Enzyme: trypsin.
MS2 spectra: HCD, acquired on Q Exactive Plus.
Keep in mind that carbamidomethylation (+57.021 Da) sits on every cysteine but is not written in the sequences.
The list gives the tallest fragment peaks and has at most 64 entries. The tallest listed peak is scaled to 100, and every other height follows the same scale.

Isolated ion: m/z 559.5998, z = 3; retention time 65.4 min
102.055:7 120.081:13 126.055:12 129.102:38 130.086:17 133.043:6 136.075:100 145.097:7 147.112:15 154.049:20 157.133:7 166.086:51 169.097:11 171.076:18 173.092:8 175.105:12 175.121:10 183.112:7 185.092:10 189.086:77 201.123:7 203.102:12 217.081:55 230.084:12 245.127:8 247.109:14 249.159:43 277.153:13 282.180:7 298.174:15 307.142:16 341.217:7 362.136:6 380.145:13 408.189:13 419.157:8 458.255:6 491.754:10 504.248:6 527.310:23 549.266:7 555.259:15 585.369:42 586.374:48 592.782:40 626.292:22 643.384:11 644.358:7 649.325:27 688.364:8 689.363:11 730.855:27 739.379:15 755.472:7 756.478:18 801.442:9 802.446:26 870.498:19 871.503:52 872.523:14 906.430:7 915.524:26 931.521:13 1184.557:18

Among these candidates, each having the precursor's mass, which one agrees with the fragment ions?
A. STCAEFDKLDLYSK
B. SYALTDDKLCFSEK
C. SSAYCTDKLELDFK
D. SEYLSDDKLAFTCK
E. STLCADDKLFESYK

D; SEYLSDDKLAFTCK. The number of matched b and y ions is 2 for A, 2 for B, 1 for C, 14 for D and 2 for E.

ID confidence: 99%
Peak assignments:
ion	m/z
imm. E	102.06
imm. F	120.08
y1-H2O	129.10
y1-NH3	130.09
imm. C(cam)	133.04
imm. Y	136.08
y1	147.11
int(LS-H2O)	183.11
a2	189.09
int(LS)	201.12
b2	217.08
int(YL-CO)	249.16
int(YL)	277.15
y2	307.14
b3-H2O	362.14
b3	380.15
y3	408.19
y8 2+	491.75
y9 2+	549.27
y4	555.26
y10 2+	592.78
y5	626.29
y11 2+	649.33
y12 2+	730.86
y6	739.38
y10	1184.56
Further peaks fit a co-eluting peptide: VM(+15.99)DGLPVTIR/2 at m/z 558.81, with b2 247.11, b4 419.16, y5 585.37, y7 755.47, y8 870.50